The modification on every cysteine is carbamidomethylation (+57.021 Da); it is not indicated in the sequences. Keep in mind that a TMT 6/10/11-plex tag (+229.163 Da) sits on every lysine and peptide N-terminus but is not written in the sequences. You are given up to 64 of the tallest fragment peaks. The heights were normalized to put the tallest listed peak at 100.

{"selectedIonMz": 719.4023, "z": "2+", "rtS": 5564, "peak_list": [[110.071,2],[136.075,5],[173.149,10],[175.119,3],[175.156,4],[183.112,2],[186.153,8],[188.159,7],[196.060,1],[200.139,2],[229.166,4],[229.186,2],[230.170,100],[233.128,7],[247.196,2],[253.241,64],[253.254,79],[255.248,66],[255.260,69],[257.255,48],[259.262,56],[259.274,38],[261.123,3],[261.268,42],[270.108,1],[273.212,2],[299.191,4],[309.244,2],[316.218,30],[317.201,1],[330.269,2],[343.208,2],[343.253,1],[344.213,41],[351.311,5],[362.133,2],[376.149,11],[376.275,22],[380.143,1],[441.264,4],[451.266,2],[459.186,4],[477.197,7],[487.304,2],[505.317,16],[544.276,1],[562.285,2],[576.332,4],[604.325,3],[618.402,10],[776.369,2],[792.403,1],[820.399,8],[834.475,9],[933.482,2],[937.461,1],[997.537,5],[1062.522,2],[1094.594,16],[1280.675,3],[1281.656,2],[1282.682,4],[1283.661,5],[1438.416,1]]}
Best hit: NPYDTIEK
Probability correct: 99%
Other contenders: none
Calculated mass: 1436.7917 Da
Precursor mass error: -1.1 ppm
Backbone bonds with an ion: 6 of 7
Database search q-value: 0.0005
From protein: DUF7802 domain-containing protein (MGAL_10B031593, A0A8B6BTL5)
Location: 21-28
Protein's organism: Mytilus galloprovincialis
Observed mass: 1436.790 Da
Assigned peaks: intact tag at 230.170, b1+ at 344.213, a1+ at 316.218, y1+ at 376.275, y2+ at 505.317, y7+ at 1094.594, internal PYD at 376.149, y3+ at 618.402, y5+ at 834.475, b5+ at 820.399, internal PYDT at 477.197, y6+ at 997.537, imm(Y) at 136.075, a3+ at 576.332, b2+ at 441.264, b3+ at 604.325, internal YDT-H2O at 362.133, b6+ at 933.482, b7+ at 1062.522, y2-H2O+ at 487.304, a5+ at 792.403, internal YDT at 380.143

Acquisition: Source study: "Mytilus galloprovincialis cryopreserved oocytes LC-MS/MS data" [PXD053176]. The sample analysed here came from Mytilus galloprovincialis. The sample: material: oocytes; multiplexed conditions: seawater control, DMSO 1.5 M, ethylene glycol 1.5 M, each cryoprotectant with flash freezing or monitored slow freezing; fraction: 3. enzyme=trypsin. Acquired on LTQ Orbitrap Elite.